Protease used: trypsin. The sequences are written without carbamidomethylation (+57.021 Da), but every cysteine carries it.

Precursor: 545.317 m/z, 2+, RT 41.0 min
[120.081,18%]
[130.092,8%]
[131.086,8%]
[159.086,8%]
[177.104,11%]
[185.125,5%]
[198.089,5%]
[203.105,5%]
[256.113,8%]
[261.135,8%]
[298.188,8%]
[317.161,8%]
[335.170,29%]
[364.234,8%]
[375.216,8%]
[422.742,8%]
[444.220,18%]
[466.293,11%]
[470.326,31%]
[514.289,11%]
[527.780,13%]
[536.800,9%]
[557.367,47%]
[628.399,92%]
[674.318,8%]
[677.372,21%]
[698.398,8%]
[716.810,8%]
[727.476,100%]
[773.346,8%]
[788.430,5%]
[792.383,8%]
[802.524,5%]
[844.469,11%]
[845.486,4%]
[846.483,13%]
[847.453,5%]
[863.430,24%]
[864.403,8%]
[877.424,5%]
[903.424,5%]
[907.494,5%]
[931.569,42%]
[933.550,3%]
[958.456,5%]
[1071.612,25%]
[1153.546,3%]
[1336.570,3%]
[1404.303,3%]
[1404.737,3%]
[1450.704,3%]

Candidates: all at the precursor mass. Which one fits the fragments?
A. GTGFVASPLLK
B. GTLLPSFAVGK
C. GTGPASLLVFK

Result: A, GTGFVASPLLK. Count of matched b and y ions: 7 for A, 2 for B and 2 for C.

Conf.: high
Identified fragments: 120.081 -> immonium F | 198.089 -> b3-18 | 364.234 -> y7(2+) | 444.220 -> b5-18 | 466.293 -> y9(2+) | 470.326 -> y4 | 536.800 -> precursor-17(2+) | 557.367 -> y5 | 628.399 -> y6 | 727.476 -> y7 | 931.569 -> y9